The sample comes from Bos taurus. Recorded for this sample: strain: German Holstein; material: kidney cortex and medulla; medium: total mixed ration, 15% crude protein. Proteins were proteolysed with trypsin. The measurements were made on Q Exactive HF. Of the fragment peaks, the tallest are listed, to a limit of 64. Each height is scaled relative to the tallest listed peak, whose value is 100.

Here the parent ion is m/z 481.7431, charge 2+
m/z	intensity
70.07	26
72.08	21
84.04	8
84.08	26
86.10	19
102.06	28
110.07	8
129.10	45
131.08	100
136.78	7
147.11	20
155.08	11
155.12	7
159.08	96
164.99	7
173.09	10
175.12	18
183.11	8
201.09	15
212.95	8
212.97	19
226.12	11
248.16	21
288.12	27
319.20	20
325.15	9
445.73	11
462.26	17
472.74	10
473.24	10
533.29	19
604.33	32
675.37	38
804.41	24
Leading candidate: SAEAAAE[+14.0157]ATK (fairly confident)
Intensity explained: 76%
Cleavages seen: 8 of 9
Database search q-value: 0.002
From protein: Triokinase/FMN cyclase (TKFC, Q58DK4)
Neutral mass: 961.472 Da
Stretches of unproven order: S1-A2
Labelled peaks: 131.08 [a2]; 159.08 [b2]; 129.10 [y1-H2O]; 675.37 [y7]; 604.33 [y6]; 102.06 [E immonium]; 288.12 [b3]; 84.08 [K-NH3 immonium]; 804.41 [y8]; 248.16 [y2]; 319.20 [y3]; 147.11 [y1]; 533.29 [y5]; 462.26 [y4]; 201.09 [AE internal]; 155.08 [AT-H2O internal]; 472.74 [precursor-H2O++]; 173.09 [AT internal]; 473.24 [precursor-NH3++]; 84.04 [E-H2O immonium]